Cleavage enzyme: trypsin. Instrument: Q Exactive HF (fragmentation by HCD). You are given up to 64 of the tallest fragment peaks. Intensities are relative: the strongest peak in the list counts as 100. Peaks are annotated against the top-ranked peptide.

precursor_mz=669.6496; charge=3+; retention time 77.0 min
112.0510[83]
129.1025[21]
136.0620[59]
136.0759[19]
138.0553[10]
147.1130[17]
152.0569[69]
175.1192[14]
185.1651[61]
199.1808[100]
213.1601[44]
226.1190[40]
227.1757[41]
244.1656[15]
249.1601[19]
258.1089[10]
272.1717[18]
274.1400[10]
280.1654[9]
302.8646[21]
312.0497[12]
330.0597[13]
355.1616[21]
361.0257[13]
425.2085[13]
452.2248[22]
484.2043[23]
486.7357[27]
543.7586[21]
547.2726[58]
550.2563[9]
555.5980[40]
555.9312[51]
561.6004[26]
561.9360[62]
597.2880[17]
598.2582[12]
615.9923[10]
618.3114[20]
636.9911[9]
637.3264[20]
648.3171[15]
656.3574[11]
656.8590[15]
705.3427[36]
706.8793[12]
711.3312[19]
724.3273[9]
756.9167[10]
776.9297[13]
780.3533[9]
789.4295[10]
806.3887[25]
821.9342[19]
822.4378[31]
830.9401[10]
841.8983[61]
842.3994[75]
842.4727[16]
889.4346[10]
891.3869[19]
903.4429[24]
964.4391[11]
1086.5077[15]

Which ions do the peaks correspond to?
147.1130 y1 +K, 547.2726 y5, 274.1400 y5++, 618.3114 y6 +A, 705.3427 y7 +S, 806.3887 y8 +T, 903.4429 y9 +P, 452.2248 y9++, 227.1757 b2 +II, 129.1025 y1-H2O, 486.7357 y10-H3PO4++, 543.7586 y11-H3PO4++, 841.8983 y16-H3PO4++, 199.1808 a2, 636.9911 parent-H3PO4+++, 355.1616 PQE internal, 484.2043 PQEE internal, 597.2880 PQEEL internal, 711.3312 PQEELN internal, 637.3264 parent-H3PO4+++ isotope, 842.3994 y16-H3PO4++ isotope

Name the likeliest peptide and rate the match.
IIPQEELNS(ph)PTSAPSSEK
Assignment confidence: secure

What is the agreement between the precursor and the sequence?
Theoretical m/z 669.6488; mass error +1.2 ppm.

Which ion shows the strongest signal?
m/z 199.1808: a2, the first 2 residues (II), charge 1+, minus CO.

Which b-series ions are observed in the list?
b2.